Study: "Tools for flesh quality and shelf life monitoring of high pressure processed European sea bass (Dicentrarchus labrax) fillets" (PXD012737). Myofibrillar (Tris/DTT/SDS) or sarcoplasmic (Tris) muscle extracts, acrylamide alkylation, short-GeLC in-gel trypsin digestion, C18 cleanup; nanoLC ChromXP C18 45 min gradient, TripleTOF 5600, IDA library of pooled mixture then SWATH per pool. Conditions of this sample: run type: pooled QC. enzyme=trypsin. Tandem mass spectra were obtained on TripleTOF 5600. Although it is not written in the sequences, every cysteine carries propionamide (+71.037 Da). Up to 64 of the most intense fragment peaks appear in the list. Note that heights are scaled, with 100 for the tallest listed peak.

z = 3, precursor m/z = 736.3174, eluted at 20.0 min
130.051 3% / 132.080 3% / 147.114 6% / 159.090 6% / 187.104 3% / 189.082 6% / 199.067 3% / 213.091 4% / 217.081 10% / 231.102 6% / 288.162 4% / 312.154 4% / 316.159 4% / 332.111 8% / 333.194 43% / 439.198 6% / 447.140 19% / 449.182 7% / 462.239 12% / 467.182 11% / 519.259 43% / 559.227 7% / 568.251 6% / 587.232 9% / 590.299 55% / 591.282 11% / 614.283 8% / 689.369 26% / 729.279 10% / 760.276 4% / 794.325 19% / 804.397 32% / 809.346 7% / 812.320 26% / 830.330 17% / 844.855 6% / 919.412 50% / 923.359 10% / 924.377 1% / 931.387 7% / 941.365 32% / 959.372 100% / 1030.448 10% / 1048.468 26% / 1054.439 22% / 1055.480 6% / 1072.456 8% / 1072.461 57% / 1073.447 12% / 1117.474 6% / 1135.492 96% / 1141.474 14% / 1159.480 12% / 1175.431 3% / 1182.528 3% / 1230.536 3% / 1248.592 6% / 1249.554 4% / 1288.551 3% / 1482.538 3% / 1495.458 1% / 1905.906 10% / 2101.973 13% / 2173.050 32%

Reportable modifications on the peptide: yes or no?
The answer is no.

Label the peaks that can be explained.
{"147.114": "y1", "159.090": "imm. W", "217.081": "int DT", "231.102": "a2", "332.111": "int SED", "333.194": "y2", "439.198": "a4", "447.140": "int SEDD", "449.182": "b4-18", "462.239": "y3", "467.182": "b4", "519.259": "y4", "568.251": "y10^2+", "590.299": "y5", "689.369": "y6", "729.279": "b6", "804.397": "y7", "809.346": "b14^2+", "812.320": "b7-18", "830.330": "b7", "844.855": "b15^2+", "919.412": "y8", "931.387": "a8", "941.365": "b8-18", "959.372": "b8", "1030.448": "y9-18", "1048.468": "y9", "1054.439": "b9-18", "1072.456": "b9", "1117.474": "y10-18", "1135.492": "y10", "1141.474": "b10-18", "1159.480": "b10", "1248.592": "y11", "1288.551": "b11"}

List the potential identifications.
EEAHFDTEISEDDVAGEWK
Reliability: confident, 99%